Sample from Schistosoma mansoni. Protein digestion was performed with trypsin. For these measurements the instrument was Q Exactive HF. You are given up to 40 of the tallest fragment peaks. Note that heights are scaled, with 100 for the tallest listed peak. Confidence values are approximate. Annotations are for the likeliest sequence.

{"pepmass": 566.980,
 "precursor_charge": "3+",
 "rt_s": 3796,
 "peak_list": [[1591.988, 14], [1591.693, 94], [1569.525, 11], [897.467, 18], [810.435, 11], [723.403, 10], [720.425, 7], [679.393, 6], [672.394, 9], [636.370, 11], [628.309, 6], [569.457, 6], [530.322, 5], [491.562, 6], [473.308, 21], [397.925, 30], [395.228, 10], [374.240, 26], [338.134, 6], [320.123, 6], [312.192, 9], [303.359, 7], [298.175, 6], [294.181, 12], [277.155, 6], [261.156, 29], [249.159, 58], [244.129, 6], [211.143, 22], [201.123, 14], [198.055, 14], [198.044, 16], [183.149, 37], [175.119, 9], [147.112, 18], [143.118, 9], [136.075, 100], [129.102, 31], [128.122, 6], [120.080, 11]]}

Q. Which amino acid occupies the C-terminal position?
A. It is lysine (K).

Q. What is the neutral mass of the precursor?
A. M = (m/z − 1.00728) × 3 = 1697.918 Da.

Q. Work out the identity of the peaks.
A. [(147.112, "y1"), (261.156, "y2"), (374.240, "y3"), (473.308, "y4"), (636.370, "y5"), (723.403, "y6"), (810.435, "y7"), (897.467, "y8"), (277.155, "b2"), (129.102, "y1-H2O"), (244.129, "y2-NH3"), (249.159, "a2"), (183.149, "int PL-CO"), (201.123, "int LS"), (211.143, "int PL"), (294.181, "int PLT-H2O"), (312.192, "int PLT"), (320.123, "int SSY-H2O"), (338.134, "int SSY"), (136.075, "imm Y")]

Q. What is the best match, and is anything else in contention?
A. LYPLTTLSSSYVINK
ID confidence: almost certain

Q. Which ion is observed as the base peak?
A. The ion imm Y accounts for m/z 136.075: the immonium ion of tyrosine.